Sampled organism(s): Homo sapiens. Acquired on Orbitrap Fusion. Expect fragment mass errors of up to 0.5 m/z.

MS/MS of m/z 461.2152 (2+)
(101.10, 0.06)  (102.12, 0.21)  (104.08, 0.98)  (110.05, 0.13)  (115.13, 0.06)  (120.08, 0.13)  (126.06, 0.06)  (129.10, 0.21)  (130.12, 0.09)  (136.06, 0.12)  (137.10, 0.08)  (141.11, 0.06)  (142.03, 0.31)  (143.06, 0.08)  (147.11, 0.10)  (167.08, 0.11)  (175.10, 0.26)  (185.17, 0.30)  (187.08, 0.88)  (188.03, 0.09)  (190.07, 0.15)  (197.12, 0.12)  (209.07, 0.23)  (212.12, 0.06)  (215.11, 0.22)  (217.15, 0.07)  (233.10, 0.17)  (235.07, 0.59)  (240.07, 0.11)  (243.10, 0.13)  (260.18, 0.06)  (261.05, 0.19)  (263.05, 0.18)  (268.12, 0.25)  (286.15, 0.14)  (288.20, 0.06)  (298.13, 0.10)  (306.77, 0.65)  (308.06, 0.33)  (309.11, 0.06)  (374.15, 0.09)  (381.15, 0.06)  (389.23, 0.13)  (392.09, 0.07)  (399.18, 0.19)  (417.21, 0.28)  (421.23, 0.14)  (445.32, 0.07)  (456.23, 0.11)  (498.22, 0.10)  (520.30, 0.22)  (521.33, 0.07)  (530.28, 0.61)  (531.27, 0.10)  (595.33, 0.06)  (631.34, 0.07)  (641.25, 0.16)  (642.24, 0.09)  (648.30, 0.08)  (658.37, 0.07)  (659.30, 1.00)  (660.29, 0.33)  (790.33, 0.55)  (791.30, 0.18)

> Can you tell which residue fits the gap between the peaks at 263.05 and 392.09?
Observed 129.04, residue mass 129.04, matched to glutamate (E).

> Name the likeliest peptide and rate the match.
MMEIMTR(+10.01) (0.99)

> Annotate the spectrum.
y1-H2O: 167.08
y1: 185.17
a2: 235.07
b2: 263.05
y2-H2O: 268.12
y2: 286.15
b3-H2O: 374.15
b3: 392.09
y3-H2O: 399.18
y3: 417.21
y4: 530.28
y4 13C: 531.27
y5: 659.30
y5 13C: 660.29
y6: 790.33
y6 13C: 791.30

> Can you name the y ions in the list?
y1, y2, y3, y4, y5 and y6.

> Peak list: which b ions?
b2 and b3.

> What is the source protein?
Small ribosomal subunit protein eS1 (RPS3A, P61247), residues 168 to 174.